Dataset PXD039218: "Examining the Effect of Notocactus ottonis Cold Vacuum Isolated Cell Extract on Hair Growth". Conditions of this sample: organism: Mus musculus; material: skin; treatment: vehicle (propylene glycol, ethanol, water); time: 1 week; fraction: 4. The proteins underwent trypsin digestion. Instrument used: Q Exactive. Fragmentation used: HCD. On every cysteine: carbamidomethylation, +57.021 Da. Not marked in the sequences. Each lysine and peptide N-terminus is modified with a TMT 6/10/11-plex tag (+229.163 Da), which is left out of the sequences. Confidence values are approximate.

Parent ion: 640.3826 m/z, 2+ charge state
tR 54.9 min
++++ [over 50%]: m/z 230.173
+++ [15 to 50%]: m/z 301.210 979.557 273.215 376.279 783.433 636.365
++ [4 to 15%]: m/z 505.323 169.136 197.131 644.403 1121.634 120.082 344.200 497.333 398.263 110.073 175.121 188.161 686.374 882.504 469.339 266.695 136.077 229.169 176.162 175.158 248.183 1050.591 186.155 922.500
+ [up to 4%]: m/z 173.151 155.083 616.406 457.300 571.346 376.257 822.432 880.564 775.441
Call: APVFMEK (confident)
Modifications: only the fixed ones; Elemental formula: C54[13C]8H100N10[15N]2O14S; Theoretical neutral mass: 1278.7412 Da; Intensity explained: 79%; Bond coverage: 6 of 6; Neutral mass: 1278.751 Da
Ion assignments:
| m/z | ion |
|---|---|
| 230.173 | tag ion |
| 301.210 | b1 |
| 979.557 | y6 |
| 273.215 | a1 |
| 376.279 | y1 |
| 783.433 | y4 |
| 636.365 | y3 |
| 505.323 | y2 |
| 169.136 | int PV-CO |
| 197.131 | int PV |
| 644.403 | b4 |
| 120.082 | imm F |
| 344.200 | int PVF |
| 497.333 | b3 |
| 398.263 | b2 |
| 882.504 | y5 |
| 469.339 | a3 |
| 616.406 | a4 |
| 775.441 | b5 |